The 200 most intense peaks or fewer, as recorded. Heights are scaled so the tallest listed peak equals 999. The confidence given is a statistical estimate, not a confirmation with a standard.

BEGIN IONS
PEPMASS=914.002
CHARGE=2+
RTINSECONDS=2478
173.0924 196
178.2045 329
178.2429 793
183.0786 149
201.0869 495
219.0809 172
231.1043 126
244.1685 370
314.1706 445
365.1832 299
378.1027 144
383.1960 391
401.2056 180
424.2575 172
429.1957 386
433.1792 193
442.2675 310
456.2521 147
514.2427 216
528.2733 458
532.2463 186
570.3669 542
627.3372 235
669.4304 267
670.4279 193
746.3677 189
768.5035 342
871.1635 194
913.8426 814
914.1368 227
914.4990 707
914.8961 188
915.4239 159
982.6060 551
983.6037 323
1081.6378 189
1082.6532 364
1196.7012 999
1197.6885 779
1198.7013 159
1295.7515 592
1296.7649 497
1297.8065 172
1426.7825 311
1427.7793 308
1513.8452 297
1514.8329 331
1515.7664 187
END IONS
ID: EALSMVDVDVVVKPTPK
Reliability: near certain, 99%
Cleavages seen: 11 of 16
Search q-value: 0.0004
Annotation: 244.1685 -> y2, 442.2675 -> y4, 570.3669 -> y5, 669.4304 -> y6, 768.5035 -> y7, 982.6060 -> y9, 1196.7012 -> y11, 1295.7515 -> y12, 1426.7825 -> y13, 1513.8452 -> y14, 201.0869 -> b2, 314.1706 -> b3, 401.2056 -> b4, 532.2463 -> b5, 424.2575 -> y4-H2O, 183.0786 -> b2-H2O, 383.1960 -> b4-H2O, 514.2427 -> b5-H2O, 173.0924 -> a2, 219.0809 -> internal-SM, 433.1792 -> internal-SMVD, 670.4279 -> y6 iso1, 983.6037 -> y9 iso1, 1296.7649 -> y12 iso1, 1427.7793 -> y13 iso1

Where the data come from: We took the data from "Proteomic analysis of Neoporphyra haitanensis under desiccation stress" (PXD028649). Species sampled: Pyropia haitanensis. Recorded for this sample: material: thalli; treatment: desiccation to 5% relative water content. Proteins were proteolysed with trypsin. The fragmentation method was HCD, and the measurements were made on Orbitrap Fusion Lumos.